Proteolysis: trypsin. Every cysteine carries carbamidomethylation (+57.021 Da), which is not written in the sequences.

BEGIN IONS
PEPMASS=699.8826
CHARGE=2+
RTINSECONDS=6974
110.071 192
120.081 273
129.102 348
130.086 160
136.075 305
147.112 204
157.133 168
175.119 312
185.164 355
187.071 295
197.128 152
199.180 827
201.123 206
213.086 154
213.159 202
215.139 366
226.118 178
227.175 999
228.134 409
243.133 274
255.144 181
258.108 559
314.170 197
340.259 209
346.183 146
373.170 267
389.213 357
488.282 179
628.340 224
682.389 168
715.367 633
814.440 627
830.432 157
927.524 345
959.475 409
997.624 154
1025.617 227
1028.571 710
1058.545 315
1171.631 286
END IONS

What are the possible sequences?
GEAITLVSPNELR
Confidence: 0.99

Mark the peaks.
y1 (175.119) | b2 (187.071) | b3 (258.108) | internal EAI (314.170) | y5 (628.340) | y6 (715.367) | y7 (814.440) | y8 (927.524) | y9 (1028.571)

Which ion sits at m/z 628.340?
For m/z 628.340, the assignment is y5: the last 5 residues (PNELR), charge 1+.

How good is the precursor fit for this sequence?
The deviation from the calculated m/z of 699.8830 is -0.6 ppm.

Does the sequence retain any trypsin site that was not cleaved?
Count: 0.

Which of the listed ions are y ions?
y1, y5, y6, y7, y8 and y9.